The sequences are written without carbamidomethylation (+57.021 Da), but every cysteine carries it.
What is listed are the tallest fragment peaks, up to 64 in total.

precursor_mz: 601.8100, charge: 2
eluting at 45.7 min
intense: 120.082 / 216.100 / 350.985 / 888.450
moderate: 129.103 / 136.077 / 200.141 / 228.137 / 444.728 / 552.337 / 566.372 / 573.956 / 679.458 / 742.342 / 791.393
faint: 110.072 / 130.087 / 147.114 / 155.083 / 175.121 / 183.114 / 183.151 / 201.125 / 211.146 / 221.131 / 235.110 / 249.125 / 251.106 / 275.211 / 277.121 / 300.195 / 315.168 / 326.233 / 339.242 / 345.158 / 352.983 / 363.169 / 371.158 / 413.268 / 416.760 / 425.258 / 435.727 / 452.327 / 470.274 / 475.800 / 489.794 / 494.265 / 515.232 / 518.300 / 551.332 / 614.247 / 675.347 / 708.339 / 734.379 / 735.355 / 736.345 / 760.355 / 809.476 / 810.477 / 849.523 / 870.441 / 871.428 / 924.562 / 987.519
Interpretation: SQVPGSENEKK, 99%
PTMs: none | Formula: C49H83N15O20 | Calculated mass: 1201.5939 Da | Mass error: +9.6 ppm | Explained intensity: 42% | Bonds covered: 7 of 10 | Source protein: THO complex subunit 1 (THOC1, Q96FV9) | Position in protein: 38-48 | Species: Homo sapiens | Residues whose order the peaks leave open: S1-Q2, S6-E7, N8-E9
Assigned peaks: [(129.10, "y1-H2O"), (130.09, "y1-NH3"), (147.11, "y1"), (216.10, "b2"), (275.21, "y2"), (315.17, "b3"), (371.16, "internal PGSE"), (435.73, "y8-H2O^2"), (444.73, "y8^2"), (494.27, "y9^2"), (518.30, "y4"), (614.25, "internal PGSENE"), (734.38, "y6"), (791.39, "y7"), (870.44, "y8-H2O"), (871.43, "y8-NH3"), (888.45, "y8"), (987.52, "y9")]

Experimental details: Sample from Homo sapiens. Fragmentation mode: HCD.